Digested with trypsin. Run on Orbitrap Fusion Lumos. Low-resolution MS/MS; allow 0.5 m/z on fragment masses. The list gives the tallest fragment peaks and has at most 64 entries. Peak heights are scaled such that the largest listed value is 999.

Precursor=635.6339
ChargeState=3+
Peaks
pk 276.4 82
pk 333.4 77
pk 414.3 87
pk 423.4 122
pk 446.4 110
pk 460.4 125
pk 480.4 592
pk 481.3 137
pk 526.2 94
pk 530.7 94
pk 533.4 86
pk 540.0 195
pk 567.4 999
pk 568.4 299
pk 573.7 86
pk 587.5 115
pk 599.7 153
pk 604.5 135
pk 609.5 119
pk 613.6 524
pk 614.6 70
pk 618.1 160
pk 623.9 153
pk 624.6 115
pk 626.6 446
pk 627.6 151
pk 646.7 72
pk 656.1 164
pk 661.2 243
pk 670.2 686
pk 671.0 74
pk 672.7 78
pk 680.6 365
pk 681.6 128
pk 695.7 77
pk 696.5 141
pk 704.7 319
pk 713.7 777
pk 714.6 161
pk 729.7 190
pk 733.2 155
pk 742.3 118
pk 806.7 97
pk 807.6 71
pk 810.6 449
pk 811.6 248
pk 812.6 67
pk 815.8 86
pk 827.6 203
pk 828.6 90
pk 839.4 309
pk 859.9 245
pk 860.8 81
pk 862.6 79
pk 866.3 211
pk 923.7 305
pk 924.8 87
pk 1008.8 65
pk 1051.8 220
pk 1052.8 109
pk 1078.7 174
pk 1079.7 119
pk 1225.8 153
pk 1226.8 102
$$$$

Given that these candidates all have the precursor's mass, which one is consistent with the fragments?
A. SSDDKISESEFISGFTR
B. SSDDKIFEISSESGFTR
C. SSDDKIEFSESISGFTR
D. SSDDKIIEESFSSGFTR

Choice A (SSDDKISESEFISGFTR). Matched b and y fragment ions: 19 for A, 11 for B, 13 for C and 12 for D.

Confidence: confident
Assignments: 276.4 y2; 414.3 y7++; 423.4 y3; 480.4 y4; 481.3 y4 iso1; 533.4 b5; 540.0 b10++; 567.4 y5; 568.4 y5 iso1; 604.5 b11-H2O++; 613.6 b11++; 646.7 b6; 661.2 b12-H2O++; 670.2 b12++; 680.6 y6; 681.6 y6 iso1; 704.7 b13-H2O++; 713.7 b13++; 806.7 b15-H2O++; 815.8 b15++; 827.6 y7; 828.6 y7 iso1; 862.6 b8; 866.3 y15++ or b16++; 1078.7 b10; 1079.7 b10 iso1; 1225.8 b11; 1226.8 b11 iso1